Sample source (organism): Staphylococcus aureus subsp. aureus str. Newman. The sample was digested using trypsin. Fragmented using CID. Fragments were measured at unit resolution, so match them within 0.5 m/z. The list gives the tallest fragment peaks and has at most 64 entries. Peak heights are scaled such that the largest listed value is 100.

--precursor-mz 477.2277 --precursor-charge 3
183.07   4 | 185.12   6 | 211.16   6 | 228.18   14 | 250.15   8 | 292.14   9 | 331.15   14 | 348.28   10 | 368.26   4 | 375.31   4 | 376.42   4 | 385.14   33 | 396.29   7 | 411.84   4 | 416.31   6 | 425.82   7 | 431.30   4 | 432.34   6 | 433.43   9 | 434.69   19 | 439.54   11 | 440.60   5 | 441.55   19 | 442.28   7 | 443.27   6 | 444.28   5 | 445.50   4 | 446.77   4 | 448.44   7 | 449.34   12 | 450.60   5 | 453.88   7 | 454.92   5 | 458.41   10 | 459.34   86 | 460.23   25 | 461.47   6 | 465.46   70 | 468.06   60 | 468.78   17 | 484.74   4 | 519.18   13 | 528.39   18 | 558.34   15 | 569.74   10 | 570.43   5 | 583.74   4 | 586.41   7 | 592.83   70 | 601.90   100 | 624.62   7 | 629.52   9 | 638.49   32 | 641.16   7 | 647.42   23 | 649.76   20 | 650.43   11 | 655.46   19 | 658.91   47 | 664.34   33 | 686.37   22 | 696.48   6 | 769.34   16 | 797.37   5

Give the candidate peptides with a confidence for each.
LNFSHGSHEEHK[+8.0142]
Probability: 99%

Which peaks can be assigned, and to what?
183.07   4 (unknown) | 185.12   6 (unknown) | 211.16   6 (unknown) | 228.18   14 (b2+) | 250.15   8 (unknown) | 292.14   9 (y2+) | 331.15   14 (unknown) | 348.28   10 (unknown) | 368.26   4 (unknown) | 375.31   4 (b3+) | 376.42   4 (unknown) | 385.14   33 (unknown) | 396.29   7 (unknown) | 411.84   4 (unknown) | 416.31   6 (y7++) | 425.82   7 (unknown) | 431.30   4 (unknown) | 432.34   6 (unknown) | 433.43   9 (unknown) | 434.69   19 (unknown) | 439.54   11 (unknown) | 440.60   5 (unknown) | 441.55   19 (unknown) | 442.28   7 (unknown) | 443.27   6 (unknown) | 444.28   5 (unknown) | 445.50   4 (unknown) | 446.77   4 (unknown) | 448.44   7 (unknown) | 449.34   12 (unknown) | 450.60   5 (unknown) | 453.88   7 (unknown) | 454.92   5 (unknown) | 458.41   10 (unknown) | 459.34   86 (unknown) | 460.23   25 (unknown) | 461.47   6 (unknown) | 465.46   70 (unknown) | 468.06   60 (unknown) | 468.78   17 (unknown) | 484.74   4 (y8++) | 519.18   13 (unknown) | 528.39   18 (y9++) | 558.34   15 (unknown) | 569.74   10 (b10++) | 570.43   5 (unknown) | 583.74   4 (unknown) | 586.41   7 (unknown) | 592.83   70 (unknown) | 601.90   100 (y10++) | 624.62   7 (unknown) | 629.52   9 (unknown) | 638.49   32 (b11++) | 641.16   7 (unknown) | 647.42   23 (unknown) | 649.76   20 (unknown) | 650.43   11 (unknown) | 655.46   19 (unknown) | 658.91   47 (y11++) | 664.34   33 (unknown) | 686.37   22 (unknown) | 696.48   6 (unknown) | 769.34   16 (unknown) | 797.37   5 (unknown)

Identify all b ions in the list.
b2, b3, b10 and b11.